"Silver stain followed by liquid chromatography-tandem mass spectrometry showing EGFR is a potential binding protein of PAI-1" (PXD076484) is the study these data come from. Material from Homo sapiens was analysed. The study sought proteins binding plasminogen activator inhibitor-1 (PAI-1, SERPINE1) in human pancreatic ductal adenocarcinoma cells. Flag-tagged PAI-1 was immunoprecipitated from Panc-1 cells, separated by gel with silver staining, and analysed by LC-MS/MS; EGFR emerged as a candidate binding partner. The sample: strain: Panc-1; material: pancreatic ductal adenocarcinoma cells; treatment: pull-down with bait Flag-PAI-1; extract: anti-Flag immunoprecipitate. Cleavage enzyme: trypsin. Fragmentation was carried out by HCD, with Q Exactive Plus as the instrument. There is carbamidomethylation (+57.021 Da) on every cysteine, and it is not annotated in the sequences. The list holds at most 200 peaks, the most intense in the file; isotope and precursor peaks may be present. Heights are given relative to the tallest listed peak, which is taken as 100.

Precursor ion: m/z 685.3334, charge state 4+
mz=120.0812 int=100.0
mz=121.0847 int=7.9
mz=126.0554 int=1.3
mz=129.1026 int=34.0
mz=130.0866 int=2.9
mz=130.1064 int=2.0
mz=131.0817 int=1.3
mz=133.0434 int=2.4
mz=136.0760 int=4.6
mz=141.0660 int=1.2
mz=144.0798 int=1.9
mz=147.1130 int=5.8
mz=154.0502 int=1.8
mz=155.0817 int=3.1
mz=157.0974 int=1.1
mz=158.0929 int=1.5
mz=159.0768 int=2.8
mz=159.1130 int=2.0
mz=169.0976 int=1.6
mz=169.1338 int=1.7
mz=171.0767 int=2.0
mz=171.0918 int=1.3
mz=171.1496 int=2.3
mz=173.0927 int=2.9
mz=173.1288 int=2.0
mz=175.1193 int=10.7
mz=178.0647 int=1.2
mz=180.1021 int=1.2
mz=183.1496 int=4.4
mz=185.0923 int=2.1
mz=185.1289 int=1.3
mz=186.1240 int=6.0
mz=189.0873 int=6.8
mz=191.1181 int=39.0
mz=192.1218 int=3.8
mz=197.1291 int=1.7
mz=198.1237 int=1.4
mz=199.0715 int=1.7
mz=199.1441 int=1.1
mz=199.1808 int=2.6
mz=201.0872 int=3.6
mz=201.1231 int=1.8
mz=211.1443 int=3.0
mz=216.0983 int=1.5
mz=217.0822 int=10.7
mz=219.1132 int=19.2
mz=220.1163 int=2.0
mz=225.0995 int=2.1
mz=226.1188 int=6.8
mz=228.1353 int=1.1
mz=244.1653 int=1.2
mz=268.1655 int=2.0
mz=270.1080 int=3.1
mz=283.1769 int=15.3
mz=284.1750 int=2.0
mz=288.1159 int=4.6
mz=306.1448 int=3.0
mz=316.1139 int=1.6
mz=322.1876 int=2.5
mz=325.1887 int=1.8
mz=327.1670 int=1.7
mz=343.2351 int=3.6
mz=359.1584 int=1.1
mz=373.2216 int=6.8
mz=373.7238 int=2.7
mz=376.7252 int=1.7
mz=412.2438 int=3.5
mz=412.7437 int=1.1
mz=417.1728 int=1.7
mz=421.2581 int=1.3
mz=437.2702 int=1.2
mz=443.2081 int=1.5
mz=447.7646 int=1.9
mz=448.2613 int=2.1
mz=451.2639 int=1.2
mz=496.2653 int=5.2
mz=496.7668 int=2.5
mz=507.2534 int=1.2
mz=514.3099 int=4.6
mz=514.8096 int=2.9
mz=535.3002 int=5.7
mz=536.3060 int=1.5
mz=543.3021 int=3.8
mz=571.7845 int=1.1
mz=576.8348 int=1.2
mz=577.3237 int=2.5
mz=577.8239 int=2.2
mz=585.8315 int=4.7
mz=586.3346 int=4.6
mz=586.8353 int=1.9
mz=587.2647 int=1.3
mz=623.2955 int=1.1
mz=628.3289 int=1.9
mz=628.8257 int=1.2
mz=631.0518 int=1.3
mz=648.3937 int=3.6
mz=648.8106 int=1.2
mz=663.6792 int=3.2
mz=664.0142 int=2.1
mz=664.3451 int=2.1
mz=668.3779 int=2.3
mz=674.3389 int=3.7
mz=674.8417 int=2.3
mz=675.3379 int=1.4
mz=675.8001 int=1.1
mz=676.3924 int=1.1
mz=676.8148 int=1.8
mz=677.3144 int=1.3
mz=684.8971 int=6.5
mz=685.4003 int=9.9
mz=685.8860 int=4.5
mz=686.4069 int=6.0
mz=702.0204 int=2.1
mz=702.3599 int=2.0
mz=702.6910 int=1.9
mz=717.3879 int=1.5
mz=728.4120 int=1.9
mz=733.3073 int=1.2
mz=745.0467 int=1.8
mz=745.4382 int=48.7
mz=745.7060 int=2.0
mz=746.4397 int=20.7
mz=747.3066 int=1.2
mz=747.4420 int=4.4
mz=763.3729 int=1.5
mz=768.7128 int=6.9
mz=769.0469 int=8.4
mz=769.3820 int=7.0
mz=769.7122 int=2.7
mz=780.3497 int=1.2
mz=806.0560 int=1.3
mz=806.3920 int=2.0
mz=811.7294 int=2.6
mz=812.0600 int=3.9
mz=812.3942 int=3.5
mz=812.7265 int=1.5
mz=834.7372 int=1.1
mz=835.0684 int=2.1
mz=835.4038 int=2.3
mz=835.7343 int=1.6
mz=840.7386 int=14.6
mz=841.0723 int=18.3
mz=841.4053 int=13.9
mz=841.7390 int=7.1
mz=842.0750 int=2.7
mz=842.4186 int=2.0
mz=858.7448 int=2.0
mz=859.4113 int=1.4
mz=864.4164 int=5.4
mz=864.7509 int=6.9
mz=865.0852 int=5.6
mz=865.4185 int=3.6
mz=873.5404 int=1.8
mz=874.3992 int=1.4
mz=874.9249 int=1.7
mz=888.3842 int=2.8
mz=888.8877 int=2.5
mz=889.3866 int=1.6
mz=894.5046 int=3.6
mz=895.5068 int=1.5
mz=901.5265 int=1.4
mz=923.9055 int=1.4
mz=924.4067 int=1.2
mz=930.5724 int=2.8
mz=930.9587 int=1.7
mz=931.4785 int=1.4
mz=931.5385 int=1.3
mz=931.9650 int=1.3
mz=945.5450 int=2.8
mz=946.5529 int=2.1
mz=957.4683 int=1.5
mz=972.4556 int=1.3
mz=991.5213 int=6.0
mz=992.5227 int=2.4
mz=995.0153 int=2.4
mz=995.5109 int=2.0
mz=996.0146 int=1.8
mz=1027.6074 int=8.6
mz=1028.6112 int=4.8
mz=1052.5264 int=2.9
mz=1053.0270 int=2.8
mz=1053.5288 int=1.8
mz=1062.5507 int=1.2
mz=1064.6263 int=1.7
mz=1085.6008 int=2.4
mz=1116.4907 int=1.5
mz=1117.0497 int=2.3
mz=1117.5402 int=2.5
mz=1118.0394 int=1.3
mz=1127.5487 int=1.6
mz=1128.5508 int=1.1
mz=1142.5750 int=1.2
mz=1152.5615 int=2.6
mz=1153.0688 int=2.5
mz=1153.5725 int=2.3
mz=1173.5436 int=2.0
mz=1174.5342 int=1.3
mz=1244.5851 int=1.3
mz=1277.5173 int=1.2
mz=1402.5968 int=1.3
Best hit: FASEAEDKIREDCCPGKPLNVFR
Match probability: 99%
Modifications: only the fixed ones; Formula: C117H184N34O38S2; Calculated mass: 2737.2952 Da; Cleavages seen: 16 of 22; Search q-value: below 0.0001
Labelled peaks: 175.1193 y1, 322.1876 y2, 421.2581 y3, 535.3002 y4, 745.4382 y6, 373.2216 y6^2, 873.5404 y7, 437.2702 y7^2, 1027.6074 y9, 514.3099 y9^2, 674.3389 y11^2, 930.9587 y15^2, 995.0153 y16^2, 663.6792 y16^3, 1052.5264 y17^2, 702.0204 y17^3, 1117.0497 y18^2, 1152.5615 y19^2, 768.7128 y19^3, 811.7294 y20^3, 840.7386 y21^3, 864.4164 y22^3, 219.1132 b2, 306.1448 b3, 158.0929 y1-NH3, 728.4120 y6-NH3, 191.1181 a2, 131.0817 int AS-CO, 141.0660 int AS-H2O, 155.0817 int PG, 159.0768 int AS, 173.0927 int EA-CO, 183.1496 int PL-CO, 186.1240 int GK, 189.0873 int SE-CO, 199.0715 int SE-H2O, 201.0872 int EA, 211.1443 int PL, 217.0822 int SE, 228.1353 int LN, 283.1769 int PGK, 316.1139 int AED, 325.1887 int PLN, 359.1584 int ASEA, 443.2081 int CPGK, 120.0812 imm F, 133.0434 imm C(cam), 121.0847 imm F iso1, 192.1218 a2 iso1, 220.1163 b2 iso1, 373.7238 y6^2 iso1, 514.8096 y9^2 iso1, 536.3060 y4 iso1, 664.0142 y16^3 iso1, 664.3451 y16^3 iso2, 674.8417 y11^2 iso1, 675.3379 y11^2 iso2, 702.3599 y17^3 iso1, 702.6910 y17^3 iso2, 746.4397 y6 iso1, 747.4420 y6 iso2, 769.0469 y19^3 iso1, 769.3820 y19^3 iso2, 769.7122 y19^3 iso3, 812.0600 y20^3 iso1, 812.3942 y20^3 iso2, 812.7265 y20^3 iso3, 841.0723 y21^3 iso1, 841.4053 y21^3 iso2, 841.7390 y21^3 iso3, 864.7509 y22^3 iso1, 865.0852 y22^3 iso2, 865.4185 y22^3 iso3, 995.5109 y16^2 iso1, 996.0146 y16^2 iso2, 1028.6112 y9 iso1, 1053.0270 y17^2 iso1, 1053.5288 y17^2 iso2, 1153.0688 y19^2 iso1, 1153.5725 y19^2 iso2